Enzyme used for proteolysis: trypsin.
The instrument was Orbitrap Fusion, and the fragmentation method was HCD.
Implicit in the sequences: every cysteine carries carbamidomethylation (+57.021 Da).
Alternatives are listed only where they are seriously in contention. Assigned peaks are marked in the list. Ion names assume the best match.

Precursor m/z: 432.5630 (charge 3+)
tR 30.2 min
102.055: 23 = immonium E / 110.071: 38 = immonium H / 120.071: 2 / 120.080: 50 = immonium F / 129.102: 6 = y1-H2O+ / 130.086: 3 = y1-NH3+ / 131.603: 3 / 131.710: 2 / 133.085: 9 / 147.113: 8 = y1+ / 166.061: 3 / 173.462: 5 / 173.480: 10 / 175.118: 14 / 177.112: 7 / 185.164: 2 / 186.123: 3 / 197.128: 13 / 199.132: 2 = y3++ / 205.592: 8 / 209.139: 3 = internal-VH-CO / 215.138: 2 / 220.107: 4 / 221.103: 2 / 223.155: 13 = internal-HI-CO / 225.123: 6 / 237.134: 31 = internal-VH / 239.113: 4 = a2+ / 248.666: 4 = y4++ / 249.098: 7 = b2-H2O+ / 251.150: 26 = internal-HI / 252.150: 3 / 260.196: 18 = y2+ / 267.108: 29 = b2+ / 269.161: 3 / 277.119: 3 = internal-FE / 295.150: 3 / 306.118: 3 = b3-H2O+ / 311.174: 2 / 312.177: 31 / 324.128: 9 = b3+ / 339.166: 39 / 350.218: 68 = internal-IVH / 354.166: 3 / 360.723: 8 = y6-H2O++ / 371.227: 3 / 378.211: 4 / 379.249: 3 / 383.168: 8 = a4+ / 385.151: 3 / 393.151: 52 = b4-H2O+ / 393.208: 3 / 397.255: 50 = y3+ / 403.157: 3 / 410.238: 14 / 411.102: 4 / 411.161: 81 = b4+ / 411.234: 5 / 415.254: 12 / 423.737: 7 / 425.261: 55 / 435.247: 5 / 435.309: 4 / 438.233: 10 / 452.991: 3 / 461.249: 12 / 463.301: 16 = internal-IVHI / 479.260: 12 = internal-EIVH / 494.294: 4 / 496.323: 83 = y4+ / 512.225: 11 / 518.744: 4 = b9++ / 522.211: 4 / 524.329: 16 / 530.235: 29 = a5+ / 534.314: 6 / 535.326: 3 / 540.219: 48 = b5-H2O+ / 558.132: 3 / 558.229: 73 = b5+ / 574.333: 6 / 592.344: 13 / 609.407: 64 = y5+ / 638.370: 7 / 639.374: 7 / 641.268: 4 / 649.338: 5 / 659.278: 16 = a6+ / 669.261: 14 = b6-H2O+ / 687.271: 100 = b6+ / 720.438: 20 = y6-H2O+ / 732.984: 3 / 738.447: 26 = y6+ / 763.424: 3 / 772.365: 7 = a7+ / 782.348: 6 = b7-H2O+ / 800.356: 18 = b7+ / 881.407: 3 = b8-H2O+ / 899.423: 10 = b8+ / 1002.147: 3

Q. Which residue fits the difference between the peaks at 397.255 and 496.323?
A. Gap of 99.068 observed, consistent with residue mass 99.068 for valine (V).

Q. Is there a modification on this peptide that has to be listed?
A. The answer is no.

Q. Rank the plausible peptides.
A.
#1 HEGSFEIVHIK - very strong

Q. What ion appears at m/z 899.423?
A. m/z 899.423 corresponds to b8+, i.e. the first 8 residues (HEGSFEIV), charge 1+.

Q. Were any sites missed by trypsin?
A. None.

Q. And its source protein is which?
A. 40S ribosomal protein S4 (rps402, B6K6J1), residues 201 to 211.